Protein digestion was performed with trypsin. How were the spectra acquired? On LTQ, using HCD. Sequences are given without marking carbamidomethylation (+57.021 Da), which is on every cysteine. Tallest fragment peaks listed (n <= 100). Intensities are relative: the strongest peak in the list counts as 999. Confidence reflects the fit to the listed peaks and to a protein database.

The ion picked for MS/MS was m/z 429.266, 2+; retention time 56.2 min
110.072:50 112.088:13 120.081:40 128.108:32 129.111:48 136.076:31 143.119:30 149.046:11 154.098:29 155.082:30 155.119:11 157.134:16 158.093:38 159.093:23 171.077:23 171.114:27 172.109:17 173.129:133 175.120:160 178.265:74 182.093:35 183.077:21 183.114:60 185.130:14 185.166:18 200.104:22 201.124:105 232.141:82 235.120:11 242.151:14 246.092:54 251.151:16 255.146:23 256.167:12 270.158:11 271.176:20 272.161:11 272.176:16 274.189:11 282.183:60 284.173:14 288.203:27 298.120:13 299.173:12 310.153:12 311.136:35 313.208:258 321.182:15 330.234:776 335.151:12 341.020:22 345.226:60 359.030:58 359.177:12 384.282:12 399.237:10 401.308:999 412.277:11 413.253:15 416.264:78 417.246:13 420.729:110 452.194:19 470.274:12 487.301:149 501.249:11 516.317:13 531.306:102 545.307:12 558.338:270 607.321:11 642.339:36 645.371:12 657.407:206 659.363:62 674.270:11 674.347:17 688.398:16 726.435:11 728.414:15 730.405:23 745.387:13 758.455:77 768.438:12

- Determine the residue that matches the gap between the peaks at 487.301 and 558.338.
  Peak-to-peak difference 71.037; matches alanine (A), residue mass 71.037.

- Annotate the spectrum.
  y6: 558.338
y7: 657.407
y1: 175.120
y5: 487.301
a2: 173.129
b2: 201.124
y4: 416.264
y8: 758.455
b3-H2O: 282.183
b2-H2O: 183.114
y1-NH3: 158.093
y2: 288.203
internal AAG: 200.104
y2-NH3: 271.176
internal VAA: 242.151
immonium R-NH3: 112.088
y5-NH3: 470.274
internal VAAG: 299.173
internal TVA: 272.161
y4-NH3: 399.237

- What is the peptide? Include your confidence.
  {"VTVAAGALR": "very high"}

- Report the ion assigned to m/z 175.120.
  m/z 175.120 = y1; the last residue (R), charge 1+.

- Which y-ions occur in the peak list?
  y1, y2, y4, y5, y6, y7 and y8.

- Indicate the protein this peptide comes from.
  Hypothetical conserved protein (RHE_PE00339, Q2K0X9), residues 127 to 135.